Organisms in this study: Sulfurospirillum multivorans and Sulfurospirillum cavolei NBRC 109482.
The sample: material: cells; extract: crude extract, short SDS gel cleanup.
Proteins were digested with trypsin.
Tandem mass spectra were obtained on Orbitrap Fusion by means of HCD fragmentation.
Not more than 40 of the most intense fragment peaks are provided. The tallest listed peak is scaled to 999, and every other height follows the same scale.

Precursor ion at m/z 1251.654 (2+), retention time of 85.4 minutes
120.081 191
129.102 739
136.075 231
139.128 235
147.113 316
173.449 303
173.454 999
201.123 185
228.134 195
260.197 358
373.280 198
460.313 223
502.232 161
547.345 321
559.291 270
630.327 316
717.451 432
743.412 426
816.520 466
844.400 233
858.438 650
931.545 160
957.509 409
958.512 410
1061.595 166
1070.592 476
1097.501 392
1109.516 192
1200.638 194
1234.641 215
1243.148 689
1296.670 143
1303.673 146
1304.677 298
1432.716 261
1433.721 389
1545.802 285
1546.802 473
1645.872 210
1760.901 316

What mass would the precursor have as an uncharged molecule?
In daltons, 2501.293, from (m/z − 1.00728) × 2.

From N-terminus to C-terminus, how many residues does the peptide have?
23 residues long.

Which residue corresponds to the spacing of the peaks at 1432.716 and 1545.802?
Taking the difference yields 113.086, in agreement with leucine or isoleucine (L/I), residue mass 113.084.

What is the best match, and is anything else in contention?
KLGMEALDVIENEEDVGLSSIIK (0.99)

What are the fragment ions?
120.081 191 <?>
129.102 739 <y1-H2O>
136.075 231 <?>
139.128 235 <?>
147.113 316 <y1>
173.449 303 <?>
173.454 999 <?>
201.123 185 <internal LS>
228.134 195 <?>
260.197 358 <y2>
373.280 198 <y3>
460.313 223 <y4>
502.232 161 <?>
547.345 321 <y5>
559.291 270 <b5>
630.327 316 <b6>
717.451 432 <y7>
743.412 426 <b7>
816.520 466 <y8>
844.400 233 <?>
858.438 650 <b8>
931.545 160 <y9>
957.509 409 <b9>
958.512 410 <b9 isotope>
1061.595 166 <?>
1070.592 476 <b10>
1097.501 392 <?>
1109.516 192 <?>
1200.638 194 <?>
1234.641 215 <?>
1243.148 689 <prec-NH3²⁺>
1296.670 143 <?>
1303.673 146 <y12>
1304.677 298 <?>
1432.716 261 <y13>
1433.721 389 <y13 isotope>
1545.802 285 <y14>
1546.802 473 <y14 isotope>
1645.872 210 <?>
1760.901 316 <?>

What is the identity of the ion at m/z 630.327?
The ion b6 accounts for m/z 630.327: the first 6 residues (KLGMEA), charge 1+.

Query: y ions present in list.
y1, y2, y3, y4, y5, y7, y8, y9, y12, y13 and y14.